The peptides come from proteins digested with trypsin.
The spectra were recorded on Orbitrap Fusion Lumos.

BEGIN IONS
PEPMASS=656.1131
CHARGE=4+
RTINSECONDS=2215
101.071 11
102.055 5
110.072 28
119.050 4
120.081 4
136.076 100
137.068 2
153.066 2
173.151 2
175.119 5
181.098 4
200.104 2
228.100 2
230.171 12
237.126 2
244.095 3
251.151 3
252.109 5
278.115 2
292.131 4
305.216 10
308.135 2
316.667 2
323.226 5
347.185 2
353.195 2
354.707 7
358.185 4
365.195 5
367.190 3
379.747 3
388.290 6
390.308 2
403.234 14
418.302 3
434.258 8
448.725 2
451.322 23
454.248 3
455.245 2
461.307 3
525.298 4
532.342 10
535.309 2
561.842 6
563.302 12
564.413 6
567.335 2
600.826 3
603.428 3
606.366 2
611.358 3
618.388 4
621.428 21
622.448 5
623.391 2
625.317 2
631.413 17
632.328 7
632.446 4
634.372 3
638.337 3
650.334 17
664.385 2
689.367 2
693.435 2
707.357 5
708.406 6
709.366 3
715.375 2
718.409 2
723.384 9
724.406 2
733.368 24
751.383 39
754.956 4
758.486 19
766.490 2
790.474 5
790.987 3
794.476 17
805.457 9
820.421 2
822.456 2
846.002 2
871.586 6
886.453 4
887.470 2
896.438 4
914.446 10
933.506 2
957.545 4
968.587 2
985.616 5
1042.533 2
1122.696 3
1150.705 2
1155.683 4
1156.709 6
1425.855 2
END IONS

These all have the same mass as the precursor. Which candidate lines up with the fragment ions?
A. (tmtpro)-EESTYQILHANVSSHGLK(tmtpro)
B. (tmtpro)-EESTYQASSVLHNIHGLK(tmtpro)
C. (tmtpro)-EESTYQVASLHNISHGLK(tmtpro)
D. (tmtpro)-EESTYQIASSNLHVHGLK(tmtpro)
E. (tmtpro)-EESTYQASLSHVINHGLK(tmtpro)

(tmtpro)-EESTYQASSVLHNIHGLK(tmtpro), labeled B.

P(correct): 99%
Ions assigned:
y1	451.32
y2	564.41
y3	621.43
y4	758.49
y4^2	379.75
y6	985.62
y7^2	561.84
y8^2	618.39
y11^2	754.96
y12^2	790.47
b1	434.26
b2	563.30
b3	650.33
b4	751.38
b5	914.45
y6-NH3	968.59
b3-H2O	632.33
b4-H2O	733.37
b5-H2O	896.44
a2	535.31
a4	723.38
a5	886.45
int. QA	200.10
int. LH	251.15
int. HN	252.11
int. YQ	292.13
int. LHN	365.20
immonium Q	101.07
immonium E	102.06
immonium H	110.07
immonium Y	136.08
intact tag	305.22